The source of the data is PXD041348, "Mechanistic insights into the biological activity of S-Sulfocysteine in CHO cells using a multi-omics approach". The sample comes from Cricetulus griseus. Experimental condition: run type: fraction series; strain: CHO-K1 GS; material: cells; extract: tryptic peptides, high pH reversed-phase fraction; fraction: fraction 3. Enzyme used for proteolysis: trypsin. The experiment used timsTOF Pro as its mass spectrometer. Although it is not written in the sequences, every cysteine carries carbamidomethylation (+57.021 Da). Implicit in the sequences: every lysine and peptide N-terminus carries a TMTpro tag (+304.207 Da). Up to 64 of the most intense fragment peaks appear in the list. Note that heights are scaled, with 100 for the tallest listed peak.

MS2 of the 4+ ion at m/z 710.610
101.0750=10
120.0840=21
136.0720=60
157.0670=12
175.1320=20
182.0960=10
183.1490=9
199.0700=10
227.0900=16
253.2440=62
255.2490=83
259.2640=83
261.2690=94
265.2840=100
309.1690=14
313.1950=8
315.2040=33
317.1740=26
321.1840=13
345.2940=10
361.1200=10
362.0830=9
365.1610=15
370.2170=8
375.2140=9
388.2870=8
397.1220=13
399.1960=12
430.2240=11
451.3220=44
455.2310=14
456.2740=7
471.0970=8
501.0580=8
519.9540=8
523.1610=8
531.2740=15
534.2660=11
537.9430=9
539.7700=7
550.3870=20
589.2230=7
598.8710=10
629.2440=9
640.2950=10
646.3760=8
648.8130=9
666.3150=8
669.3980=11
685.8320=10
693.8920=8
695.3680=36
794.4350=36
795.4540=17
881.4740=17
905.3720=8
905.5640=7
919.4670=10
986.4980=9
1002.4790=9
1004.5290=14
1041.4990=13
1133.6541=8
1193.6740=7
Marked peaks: 451.32 y1, 695.37 b3, 794.44 b4, 550.39 y2, 881.47 b5, 1041.50 b6
Suggested sequence: FNEVSCQQAAIQAYEDMVK (confidence 90%)
Formula: C111[13C]14H197N27[15N]4O39S2 | Explained intensity: 14% | Bond coverage: 6 of 18 | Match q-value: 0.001 | Measured neutral mass: 2838.411 Da | Stretches of unproven order: F1-E3, Q7-M17